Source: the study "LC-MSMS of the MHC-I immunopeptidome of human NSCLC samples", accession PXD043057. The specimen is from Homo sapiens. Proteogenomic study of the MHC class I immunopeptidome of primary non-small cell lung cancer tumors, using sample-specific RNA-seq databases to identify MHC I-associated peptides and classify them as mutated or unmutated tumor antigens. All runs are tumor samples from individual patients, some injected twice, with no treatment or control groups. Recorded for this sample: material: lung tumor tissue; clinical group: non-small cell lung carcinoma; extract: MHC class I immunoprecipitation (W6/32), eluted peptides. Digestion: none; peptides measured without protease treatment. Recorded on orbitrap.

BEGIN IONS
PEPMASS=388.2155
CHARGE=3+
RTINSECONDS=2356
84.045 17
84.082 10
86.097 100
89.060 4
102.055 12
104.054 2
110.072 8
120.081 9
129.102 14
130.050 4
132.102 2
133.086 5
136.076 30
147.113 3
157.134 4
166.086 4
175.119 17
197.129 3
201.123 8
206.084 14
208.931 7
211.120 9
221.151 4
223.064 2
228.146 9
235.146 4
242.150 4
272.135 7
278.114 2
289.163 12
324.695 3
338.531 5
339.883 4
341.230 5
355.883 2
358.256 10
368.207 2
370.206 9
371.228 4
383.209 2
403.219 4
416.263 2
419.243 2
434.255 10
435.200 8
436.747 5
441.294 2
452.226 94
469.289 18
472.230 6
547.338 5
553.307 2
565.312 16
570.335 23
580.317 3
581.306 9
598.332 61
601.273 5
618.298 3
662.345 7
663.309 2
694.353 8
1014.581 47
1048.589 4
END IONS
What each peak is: 175.119 [y1 +R] | 289.163 [y2 +N] | 452.226 [y3 +Y] | 565.312 [y4 +I] | 694.353 [y5 +E] | 228.146 [b2 +AR] | 341.230 [b3 +L] | 469.289 [b4 +Q] | 235.146 [b4^2+] | 598.332 [b5 +E] | 272.135 [y2-NH3] | 435.200 [y3-NH3] | 211.120 [b2-NH3] | 580.317 [b5-H2O] | 581.306 [b5-NH3] | 441.294 [a4] | 570.335 [a5] | 242.150 [internal LQ] | 278.114 [internal YN] | 84.045 [immonium E-H2O] | 86.097 [immonium L/I] | 102.055 [immonium E] | 136.076 [immonium Y]
First choice: ARLQEIYNR
Conf.: 0.99
Mods: none
Calculated mass: 1161.6255 Da
Backbone bonds with an ion: 7 of 8
Source protein: Rho guanine nucleotide exchange factor 2 (ARHGEF2, Q92974)
Species: Homo sapiens
Neutral mass: 1161.625 Da
Stretches of unproven order: A1-R2